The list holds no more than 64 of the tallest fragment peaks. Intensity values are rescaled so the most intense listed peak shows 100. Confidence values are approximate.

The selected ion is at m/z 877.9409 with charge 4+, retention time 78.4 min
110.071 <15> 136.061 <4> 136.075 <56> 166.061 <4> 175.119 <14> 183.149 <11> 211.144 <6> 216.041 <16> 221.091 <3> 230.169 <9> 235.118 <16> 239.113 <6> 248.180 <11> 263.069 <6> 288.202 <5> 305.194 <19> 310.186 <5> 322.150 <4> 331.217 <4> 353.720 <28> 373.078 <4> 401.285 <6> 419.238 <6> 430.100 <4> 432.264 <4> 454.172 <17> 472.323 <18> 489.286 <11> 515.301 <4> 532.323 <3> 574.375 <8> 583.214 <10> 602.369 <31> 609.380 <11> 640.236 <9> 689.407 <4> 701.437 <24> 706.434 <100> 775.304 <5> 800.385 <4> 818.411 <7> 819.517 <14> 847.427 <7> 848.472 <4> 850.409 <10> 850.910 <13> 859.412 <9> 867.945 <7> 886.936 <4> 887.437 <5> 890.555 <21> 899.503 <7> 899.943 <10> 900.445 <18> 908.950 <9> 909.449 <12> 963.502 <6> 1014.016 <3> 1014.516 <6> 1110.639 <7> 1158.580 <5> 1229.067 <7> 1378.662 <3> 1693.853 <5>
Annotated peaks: {"175.119": "y1", "288.202": "y2", "401.285": "y3", "472.323": "y4", "609.380": "y5", "305.194": "y5++", "706.434": "y6", "353.720": "y6++", "819.517": "y7", "890.555": "y8", "1110.639": "y10", "331.217": "b1", "432.264": "b2", "489.286": "b3", "602.369": "b4", "701.437": "b5", "848.472": "b6", "963.502": "b7", "1378.662": "b12", "859.412": "b15++", "908.950": "b16++", "1014.016": "b18++", "689.407": "y6-NH3", "899.503": "b7-CH4SO", "1158.580": "b10-CH4SO", "850.409": "b15-H2O++", "899.943": "b16-H2O++", "574.375": "a4", "183.149": "internal PI-CO", "211.144": "internal PI", "221.091": "internal GY", "235.118": "internal PH", "239.113": "internal TH", "263.069": "internal M(ox)D", "373.078": "internal Y(ph)E", "419.238": "internal ALPH", "430.100": "internal Y(ph)EG", "454.172": "internal PIY(ph)", "532.323": "internal PHAIL", "583.214": "internal PIY(ph)E", "640.236": "internal PIY(ph)EG", "110.071": "Imm-H", "136.075": "Imm-Y", "216.041": "Imm-Y(ph)", "230.169": "cleaved tag", "850.910": "b15-H2O++ M+1", "900.445": "b16-H2O++ M+1", "909.449": "b16++ M+1", "1014.516": "b18++ M+1"}
Call: (tmt)-TTGIVM(ox)DSGDGVTHTVPIY(ph)EGYALPHAILR - 0.90
Mods: a TMT 6/10/11-plex tag on the N-terminus, oxidation on M6 and phosphorylation on Y19
Calculated monoisotopic mass: 3507.7312 Da
Precursor error: +0.9 ppm
Explained intensity: 89%
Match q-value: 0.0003
Measured neutral mass: 3507.734 Da
Residues the ladder does not order: S8-V12, T13-T15, P17-I18, Y19-E20, G21-Y22

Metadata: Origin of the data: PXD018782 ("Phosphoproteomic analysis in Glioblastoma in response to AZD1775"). The sample comes from Homo sapiens. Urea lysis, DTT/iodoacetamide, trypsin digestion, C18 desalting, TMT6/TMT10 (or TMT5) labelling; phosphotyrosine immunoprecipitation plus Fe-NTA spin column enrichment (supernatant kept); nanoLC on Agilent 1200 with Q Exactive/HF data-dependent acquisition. Recorded for this sample: strain: patient-derived xenograft line GBM12; material: glioblastoma xenograft tumour tissue; health: glioblastoma; method: TMT10plex labelling. Peptides were produced with trypsin as the protease. Fragmented using HCD.